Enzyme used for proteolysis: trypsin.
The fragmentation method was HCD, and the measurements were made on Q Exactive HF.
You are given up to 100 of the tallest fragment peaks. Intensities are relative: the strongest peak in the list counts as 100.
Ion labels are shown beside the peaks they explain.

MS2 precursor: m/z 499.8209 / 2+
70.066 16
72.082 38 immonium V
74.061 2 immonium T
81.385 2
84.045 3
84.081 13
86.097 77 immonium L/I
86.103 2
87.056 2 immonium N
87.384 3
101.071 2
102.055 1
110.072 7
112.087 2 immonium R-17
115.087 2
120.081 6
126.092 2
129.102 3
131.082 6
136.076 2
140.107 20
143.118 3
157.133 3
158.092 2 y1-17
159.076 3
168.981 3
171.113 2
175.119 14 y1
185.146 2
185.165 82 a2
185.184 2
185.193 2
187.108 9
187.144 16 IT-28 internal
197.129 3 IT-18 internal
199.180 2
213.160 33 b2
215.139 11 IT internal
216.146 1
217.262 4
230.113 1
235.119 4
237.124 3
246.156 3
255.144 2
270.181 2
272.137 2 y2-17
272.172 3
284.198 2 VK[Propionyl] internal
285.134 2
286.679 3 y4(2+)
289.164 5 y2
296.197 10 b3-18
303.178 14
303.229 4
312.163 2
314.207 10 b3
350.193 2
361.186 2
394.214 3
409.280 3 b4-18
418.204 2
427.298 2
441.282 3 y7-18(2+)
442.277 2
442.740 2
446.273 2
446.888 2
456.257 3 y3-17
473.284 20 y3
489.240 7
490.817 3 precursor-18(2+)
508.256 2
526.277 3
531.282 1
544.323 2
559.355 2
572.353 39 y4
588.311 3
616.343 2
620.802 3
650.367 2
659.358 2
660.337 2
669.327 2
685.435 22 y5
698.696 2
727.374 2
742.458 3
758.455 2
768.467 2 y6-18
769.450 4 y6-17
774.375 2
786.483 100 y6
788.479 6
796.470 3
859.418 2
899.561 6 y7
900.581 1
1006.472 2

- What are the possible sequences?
  VITLVK[Propionyl]NR
Assignment confidence: probable